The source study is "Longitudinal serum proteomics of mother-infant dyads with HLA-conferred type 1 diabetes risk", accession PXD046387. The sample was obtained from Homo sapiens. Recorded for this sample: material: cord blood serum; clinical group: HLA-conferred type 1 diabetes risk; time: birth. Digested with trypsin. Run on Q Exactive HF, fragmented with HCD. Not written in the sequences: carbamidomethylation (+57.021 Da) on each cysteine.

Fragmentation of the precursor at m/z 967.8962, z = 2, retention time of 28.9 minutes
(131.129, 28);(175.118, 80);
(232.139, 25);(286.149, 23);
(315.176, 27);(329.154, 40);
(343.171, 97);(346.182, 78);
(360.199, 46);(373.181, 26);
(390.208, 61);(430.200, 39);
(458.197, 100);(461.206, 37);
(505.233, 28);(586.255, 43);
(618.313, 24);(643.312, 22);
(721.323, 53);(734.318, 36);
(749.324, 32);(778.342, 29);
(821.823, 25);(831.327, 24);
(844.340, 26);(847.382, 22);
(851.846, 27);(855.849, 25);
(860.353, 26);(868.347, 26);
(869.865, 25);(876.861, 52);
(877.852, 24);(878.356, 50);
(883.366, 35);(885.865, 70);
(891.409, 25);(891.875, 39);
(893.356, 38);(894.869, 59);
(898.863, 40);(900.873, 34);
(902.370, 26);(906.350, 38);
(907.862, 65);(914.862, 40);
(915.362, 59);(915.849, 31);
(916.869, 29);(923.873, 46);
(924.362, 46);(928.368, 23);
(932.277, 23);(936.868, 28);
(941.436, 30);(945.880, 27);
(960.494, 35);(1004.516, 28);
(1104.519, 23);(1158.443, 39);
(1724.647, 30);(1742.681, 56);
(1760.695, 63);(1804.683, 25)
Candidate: ADRDQYELLCLDNTR with an iron(III) ion in place of three protons (+52.911 Da); the site is not settled
Chance of being right: 0.90
From protein: Serotransferrin (TF, P02787); Measured neutral mass: 1933.778 Da
Ion assignments:
mz,ion
175.118,y1
315.176,a3
343.171,b3
373.181,y3-NH3
390.208,y3
430.200,a4
458.197,b4
505.233,y4
586.255,b5
618.313,y5
721.323,a6
749.324,b6
778.342,y6
1004.516,y8